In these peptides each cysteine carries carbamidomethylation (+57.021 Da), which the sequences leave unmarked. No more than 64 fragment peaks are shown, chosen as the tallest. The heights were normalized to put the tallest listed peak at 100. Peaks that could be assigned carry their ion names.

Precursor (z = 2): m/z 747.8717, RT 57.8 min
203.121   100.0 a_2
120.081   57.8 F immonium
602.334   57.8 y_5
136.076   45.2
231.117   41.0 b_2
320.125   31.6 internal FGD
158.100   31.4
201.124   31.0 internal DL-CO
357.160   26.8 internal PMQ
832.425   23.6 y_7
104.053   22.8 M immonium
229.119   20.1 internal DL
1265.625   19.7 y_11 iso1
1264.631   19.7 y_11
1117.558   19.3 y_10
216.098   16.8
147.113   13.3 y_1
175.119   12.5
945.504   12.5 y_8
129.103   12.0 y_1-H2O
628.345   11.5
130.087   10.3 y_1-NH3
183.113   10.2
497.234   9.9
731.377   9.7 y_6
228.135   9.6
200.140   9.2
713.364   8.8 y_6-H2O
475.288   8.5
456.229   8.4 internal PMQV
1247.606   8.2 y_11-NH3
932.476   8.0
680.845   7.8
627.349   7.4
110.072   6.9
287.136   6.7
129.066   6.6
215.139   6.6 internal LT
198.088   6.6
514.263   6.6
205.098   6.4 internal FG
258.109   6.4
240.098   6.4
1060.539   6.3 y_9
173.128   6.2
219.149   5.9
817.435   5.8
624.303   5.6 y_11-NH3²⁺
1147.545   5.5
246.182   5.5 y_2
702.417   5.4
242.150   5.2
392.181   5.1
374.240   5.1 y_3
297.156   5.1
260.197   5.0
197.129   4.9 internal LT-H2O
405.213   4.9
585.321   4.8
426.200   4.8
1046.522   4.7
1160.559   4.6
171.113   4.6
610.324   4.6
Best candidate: MVFGDLTEPMQVK [99%]
Chemical formula: C66H107N15O20S2
Monoisotopic mass: 1493.7258 Da
Precursor error: +2.0 ppm
Intensity explained: 65%
Bond coverage: 10 of 12
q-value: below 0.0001
Residues the ladder does not order: M1-V2, P9-M10
Another precursor seems to contribute: QVSQALIDLETNDDVQSQLK/3 at m/z 748.72, with b_2 = 228.135 | y_2 = 260.197 | y_4 = 475.288 | b_5 = 514.263 | b_6 = 627.349 | y_6 = 702.417 | y_8 = 932.476

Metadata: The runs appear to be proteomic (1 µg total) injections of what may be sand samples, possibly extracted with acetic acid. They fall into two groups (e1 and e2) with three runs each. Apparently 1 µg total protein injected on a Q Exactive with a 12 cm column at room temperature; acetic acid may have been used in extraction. enzyme=trypsin. Tandem mass spectra were obtained by HCD.